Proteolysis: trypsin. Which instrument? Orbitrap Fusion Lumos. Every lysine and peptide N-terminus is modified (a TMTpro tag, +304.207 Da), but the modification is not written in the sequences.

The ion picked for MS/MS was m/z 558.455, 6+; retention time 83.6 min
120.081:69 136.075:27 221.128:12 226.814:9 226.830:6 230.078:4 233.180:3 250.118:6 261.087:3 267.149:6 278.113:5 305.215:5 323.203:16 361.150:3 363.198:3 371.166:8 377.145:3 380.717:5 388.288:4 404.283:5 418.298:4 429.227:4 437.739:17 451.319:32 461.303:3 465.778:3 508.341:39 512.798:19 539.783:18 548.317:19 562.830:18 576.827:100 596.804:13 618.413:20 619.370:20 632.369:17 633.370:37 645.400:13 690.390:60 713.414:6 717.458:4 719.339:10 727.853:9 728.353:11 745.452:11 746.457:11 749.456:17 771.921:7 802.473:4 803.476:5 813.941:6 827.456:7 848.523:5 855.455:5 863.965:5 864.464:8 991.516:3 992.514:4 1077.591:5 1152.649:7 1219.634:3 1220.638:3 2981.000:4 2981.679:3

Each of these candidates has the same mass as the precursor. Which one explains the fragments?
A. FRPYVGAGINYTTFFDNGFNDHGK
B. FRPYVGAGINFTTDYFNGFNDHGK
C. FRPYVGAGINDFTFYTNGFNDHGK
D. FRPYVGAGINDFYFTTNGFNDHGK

FRPYVGAGINYTTFFDNGFNDHGK, option A. The b and y ion matches total 16 for A, 14 for B, 14 for C and 14 for D.

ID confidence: 99%
Explained peaks:
imm. F: 120.081
imm. Y: 136.075
internal DN: 230.078
internal NY-CO: 250.118
internal NY: 278.113
whole tag: 305.215
y3++: 323.203
internal FDN: 377.145
y4++: 380.717
y5-NH3++: 429.227
y5++: 437.739
y1: 451.319
y2: 508.341
b6++: 512.798
y7++: 539.783
b7++: 548.317
b8++: 576.827
y8++: 596.804
b9++: 633.370
y3: 645.400
b10++: 690.390
y10-NH3++: 719.339
y10++: 727.853
y10++ isotope: 728.353
b11++: 771.921
b13-H2O++: 863.965
b13-NH3++: 864.464
b8: 1152.649